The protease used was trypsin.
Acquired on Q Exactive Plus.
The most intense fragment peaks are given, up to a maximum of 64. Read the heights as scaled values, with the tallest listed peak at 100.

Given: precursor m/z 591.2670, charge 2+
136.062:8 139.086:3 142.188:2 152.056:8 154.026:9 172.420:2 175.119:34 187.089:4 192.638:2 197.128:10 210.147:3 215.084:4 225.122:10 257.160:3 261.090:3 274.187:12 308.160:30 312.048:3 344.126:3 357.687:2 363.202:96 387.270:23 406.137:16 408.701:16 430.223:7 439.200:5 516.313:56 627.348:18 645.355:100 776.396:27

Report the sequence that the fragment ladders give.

A precursor at m/z 591.2670 with charge 2+ means a neutral mass of 1180.519 Da.

y ions in order from the C-terminus, measured from water plus a proton (19.018):
y1 175.119: +156.101 = R
y2 274.187: +99.068 = V
y3 387.270: +113.083 = L/I
y4 516.313: +129.043 = E
y5 645.355: +129.042 = E
y6 776.396: +131.041 = M
Spacing between the final y ion and MH+: 405.13 = an unread stretch

The b series is read from the N-terminus and starts from a proton (1.007):
b(n) 225.122: +224.115 = an unread stretch
b(n) 406.137: +181.015 = T(+79.97)

These steps get as far as <224.115>T[Phospho]MEELVR, leaving the gaps open. Any L could be I.

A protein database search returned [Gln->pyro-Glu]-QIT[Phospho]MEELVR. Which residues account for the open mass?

[Gln->pyro-Glu]-QI accounts for the 224.115 gap (calc. 224.116).
Peptide mass: 1180.520 Da (calculated).

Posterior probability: 0.99
Matched peaks: 645.355 (y5); 516.313 (y4); 175.119 (y1); 308.160 (b3-H3PO4); 776.396 (y6); 387.270 (y3); 627.348 (y5-H2O); 406.137 (b3); 274.187 (y2); 197.128 (a2); 225.122 (b2); 430.223 (y7-H3PO4^2); 439.200 (b4-H3PO4); 261.090 (int(ME)); 257.160 (y2-NH3)